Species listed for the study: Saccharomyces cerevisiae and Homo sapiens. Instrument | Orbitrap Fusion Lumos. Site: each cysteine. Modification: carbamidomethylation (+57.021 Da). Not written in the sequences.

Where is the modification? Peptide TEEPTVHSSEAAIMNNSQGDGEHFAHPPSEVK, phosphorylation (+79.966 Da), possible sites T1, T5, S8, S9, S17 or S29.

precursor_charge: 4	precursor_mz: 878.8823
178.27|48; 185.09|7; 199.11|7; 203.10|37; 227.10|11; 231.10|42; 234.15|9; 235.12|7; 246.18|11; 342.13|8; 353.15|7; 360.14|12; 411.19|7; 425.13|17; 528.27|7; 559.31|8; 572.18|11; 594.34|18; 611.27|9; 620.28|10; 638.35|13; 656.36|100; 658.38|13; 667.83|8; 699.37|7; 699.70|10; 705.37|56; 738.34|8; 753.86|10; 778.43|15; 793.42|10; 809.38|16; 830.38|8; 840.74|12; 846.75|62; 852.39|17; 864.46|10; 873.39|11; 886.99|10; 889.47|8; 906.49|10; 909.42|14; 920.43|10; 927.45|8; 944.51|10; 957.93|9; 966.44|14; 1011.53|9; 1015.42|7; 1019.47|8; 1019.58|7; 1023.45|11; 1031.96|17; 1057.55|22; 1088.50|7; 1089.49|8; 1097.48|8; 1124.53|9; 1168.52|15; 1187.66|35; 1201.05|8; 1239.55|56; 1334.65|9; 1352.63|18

Answer: S17 (TEEPTVHSSEAAIMNNS[+79.9663]QGDGEHFAHPPSEVK). Agreement with b12(2+) at 620.28, b12 at 1239.55 and b13 at 1352.63 is found for S17 but not for S9. Looking at b12(2+) at 620.28, b12 at 1239.55 and b13 at 1352.63, the match is with S17, not with S8. Ion(s) b12(2+) at 620.28, b12 at 1239.55 and b13 at 1352.63: match for S17, no match for T5.

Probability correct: 99%
Annotated peaks:
246.18 → y2
559.31 → y5
656.36 → y6
793.42 → y7
864.46 → y8
1011.53 → y9
1334.65 → y12
667.83 → y12(2+)
753.86 → y14(2+)
1015.42 → y18(2+)
231.10 → b2
360.14 → b3
1097.48 → b10
1168.52 → b11
1239.55 → b12
620.28 → b12(2+)
1352.63 → b13
638.35 → y6-H2O
809.38 → y15-NH3(2+)
852.39 → y16-H3PO4(2+)
909.42 → y17-H3PO4(2+)
966.44 → y18-H3PO4(2+)
1031.96 → y19-H3PO4(2+)
1088.50 → y20-H3PO4(2+)
342.13 → b3-H2O
611.27 → b12-H2O(2+)
203.10 → a2
185.09 → internal PS
199.11 → internal PT
227.10 → internal EP
235.12 → internal HP
411.19 → internal PPSE